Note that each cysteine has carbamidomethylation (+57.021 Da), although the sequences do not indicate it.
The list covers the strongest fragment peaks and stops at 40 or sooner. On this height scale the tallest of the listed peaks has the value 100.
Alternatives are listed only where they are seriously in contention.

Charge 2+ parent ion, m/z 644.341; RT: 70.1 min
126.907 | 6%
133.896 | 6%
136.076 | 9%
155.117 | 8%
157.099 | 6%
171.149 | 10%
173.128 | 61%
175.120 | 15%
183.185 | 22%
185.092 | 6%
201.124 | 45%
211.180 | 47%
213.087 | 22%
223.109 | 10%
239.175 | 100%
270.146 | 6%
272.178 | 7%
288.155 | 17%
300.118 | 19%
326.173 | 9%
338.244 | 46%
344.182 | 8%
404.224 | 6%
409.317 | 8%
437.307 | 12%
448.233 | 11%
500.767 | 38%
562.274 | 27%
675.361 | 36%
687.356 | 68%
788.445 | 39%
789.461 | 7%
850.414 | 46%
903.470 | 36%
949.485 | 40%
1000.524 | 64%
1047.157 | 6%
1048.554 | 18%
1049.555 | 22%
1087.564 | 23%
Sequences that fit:
- SLSPDLLNCLR | very high
Backbone bonds with an ion: 8 of 10; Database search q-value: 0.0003; Protein's organism: Homo sapiens; Measured neutral mass: 1286.667 Da; Specificity: one end was not made by the enzyme; Residues whose order the peaks leave open: S1-L2, C9-L10
Ions assigned: {"1000.52": "y8", "173.13": "a2", "201.12": "b2", "788.45": "y6", "500.77": "y8^2", "903.47": "y7", "675.36": "y5", "562.27": "y4", "1087.56": "y9", "213.09": "internal PD", "300.12": "internal SPD", "288.16": "b3", "175.12": "y1", "448.23": "y3", "326.17": "internal PDL", "157.10": "internal SP-CO", "270.15": "b3-H2O", "185.09": "internal SP"}

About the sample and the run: Sample from Homo sapiens. Protein cleavage by trypsin. Fragmentation: HCD; instrument: Orbitrap Exploris 480.